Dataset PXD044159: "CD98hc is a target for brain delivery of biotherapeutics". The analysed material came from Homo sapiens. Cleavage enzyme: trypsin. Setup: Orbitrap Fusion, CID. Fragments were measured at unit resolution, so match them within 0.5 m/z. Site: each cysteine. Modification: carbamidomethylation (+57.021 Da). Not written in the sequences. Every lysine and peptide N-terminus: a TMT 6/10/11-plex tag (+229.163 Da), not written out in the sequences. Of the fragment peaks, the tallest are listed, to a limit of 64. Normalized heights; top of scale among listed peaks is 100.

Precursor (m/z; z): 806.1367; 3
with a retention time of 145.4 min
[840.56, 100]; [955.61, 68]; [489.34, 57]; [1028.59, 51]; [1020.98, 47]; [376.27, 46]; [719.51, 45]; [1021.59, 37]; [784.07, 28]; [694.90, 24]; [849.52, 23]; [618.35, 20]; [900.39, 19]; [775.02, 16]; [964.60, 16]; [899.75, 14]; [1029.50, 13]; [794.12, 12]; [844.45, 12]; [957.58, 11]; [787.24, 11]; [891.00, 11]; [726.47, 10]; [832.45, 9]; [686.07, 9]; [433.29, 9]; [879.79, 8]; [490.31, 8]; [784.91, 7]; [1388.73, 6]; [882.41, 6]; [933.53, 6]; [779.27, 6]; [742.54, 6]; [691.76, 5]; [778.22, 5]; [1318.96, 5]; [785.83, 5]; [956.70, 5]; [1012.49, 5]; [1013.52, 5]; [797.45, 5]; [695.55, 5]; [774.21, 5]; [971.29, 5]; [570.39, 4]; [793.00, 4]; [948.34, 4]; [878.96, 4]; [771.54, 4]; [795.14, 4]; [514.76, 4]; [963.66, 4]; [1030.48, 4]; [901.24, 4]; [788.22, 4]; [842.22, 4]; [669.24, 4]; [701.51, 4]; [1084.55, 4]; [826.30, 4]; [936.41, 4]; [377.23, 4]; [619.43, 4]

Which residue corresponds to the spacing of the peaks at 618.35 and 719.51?
They sit 101.16 apart, and that matches threonine (T) (residue mass 101.05).

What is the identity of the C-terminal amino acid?
Lysine, K.

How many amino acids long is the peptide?
The peptide has 18 residues.

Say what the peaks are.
[(840.56, "b14-H2O^2"), (955.61, "b16-H2O^2"), (489.34, "y2"), (1028.59, "b8"), (1020.98, "b17^2"), (376.27, "y1"), (719.51, "y4"), (784.07, "b13-H2O^2"), (694.90, "y10^2"), (849.52, "b14^2"), (618.35, "y3"), (900.39, "b15^2"), (964.60, "b16^2"), (1029.50, "b8 isotope"), (844.45, "b6"), (957.58, "b7"), (787.24, "y12^2"), (891.00, "b15-H2O^2"), (832.45, "y5"), (686.07, "y10-H2O^2"), (490.31, "y2 isotope"), (1388.73, "y10"), (933.53, "y6"), (742.54, "b12^2"), (793.00, "b13^2"), (701.51, "y4-H2O"), (377.23, "y1 isotope"), (619.43, "y3 isotope")]

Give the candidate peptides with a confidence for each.
IITTGELAPQETTITEIK
Probability: 0.99
Runners-up: none

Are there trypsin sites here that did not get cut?
Missed sites: 0.

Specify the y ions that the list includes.
y1, y2, y3, y4, y5, y6, y10 and y12.

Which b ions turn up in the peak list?
b6, b7, b8, b12, b13, b14, b15, b16 and b17.